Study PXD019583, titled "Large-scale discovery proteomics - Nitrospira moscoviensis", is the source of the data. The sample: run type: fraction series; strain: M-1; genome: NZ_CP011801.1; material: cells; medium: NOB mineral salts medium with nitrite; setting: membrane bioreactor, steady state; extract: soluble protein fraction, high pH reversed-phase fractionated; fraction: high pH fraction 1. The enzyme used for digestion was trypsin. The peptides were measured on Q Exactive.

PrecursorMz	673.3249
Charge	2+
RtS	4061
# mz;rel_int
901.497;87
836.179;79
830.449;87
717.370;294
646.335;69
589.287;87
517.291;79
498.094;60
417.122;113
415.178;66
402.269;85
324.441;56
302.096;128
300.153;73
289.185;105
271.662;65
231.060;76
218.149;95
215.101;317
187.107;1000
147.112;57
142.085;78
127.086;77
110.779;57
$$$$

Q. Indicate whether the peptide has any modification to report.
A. No modifications to list.

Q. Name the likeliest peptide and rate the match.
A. DVDDAIAEDLAAK
Estimated confidence: high, 99%

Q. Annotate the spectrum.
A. 147.11 [y1]; 187.11 [a2]; 215.10 [b2]; 218.15 [y2]; 231.06 [internal-DD]; 289.19 [y3]; 300.15 [internal-DAI]; 302.10 [internal-DDA]; 402.27 [y4]; 415.18 [internal-DDAI]; 517.29 [y5]; 646.34 [y6]; 717.37 [y7]; 830.45 [y8]; 901.50 [y9]

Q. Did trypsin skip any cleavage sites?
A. The peptide contains none.

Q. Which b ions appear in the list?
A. b2.

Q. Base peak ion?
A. The peak at m/z 187.107 belongs to a2, i.e. the first 2 residues (DV), charge 1+, minus CO.